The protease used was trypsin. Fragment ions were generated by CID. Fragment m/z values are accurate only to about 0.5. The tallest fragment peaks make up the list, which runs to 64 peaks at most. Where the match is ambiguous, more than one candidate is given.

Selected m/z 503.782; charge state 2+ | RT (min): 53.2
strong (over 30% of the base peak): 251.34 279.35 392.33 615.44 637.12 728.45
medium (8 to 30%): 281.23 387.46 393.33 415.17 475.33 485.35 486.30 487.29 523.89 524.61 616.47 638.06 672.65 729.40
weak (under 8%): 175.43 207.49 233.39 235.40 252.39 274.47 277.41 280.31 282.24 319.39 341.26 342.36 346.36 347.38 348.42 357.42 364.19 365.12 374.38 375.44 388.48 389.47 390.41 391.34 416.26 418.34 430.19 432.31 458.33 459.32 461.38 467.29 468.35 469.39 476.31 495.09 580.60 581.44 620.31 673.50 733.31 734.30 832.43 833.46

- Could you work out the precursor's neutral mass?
  (m/z − 1.00728) × 2 = 1005.549 Da.

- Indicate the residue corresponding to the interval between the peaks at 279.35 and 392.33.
  Peak-to-peak difference 112.98; matches leucine or isoleucine (L/I), residue mass 113.08.

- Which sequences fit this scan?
  * DYILDLVR | very high

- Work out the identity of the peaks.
  175.43	y1
251.34	a2
274.47	y2
279.35	b2
374.38	b3-18
387.46	y3
388.48	y3+i
392.33	b3
393.33	b3+i
485.35	y4-17
615.44	y5
616.47	y5+i
620.31	b5
728.45	y6
729.40	y6+i
832.43	b7
833.46	b7+i

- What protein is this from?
  VWFA domain-containing protein (CHLRE_09g401900v5, A0A2K3DCR6), residues 329 to 336.

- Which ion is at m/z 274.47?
  The ion observed at m/z 274.47 is y2. It represents the last 2 residues (VR), charge 1+.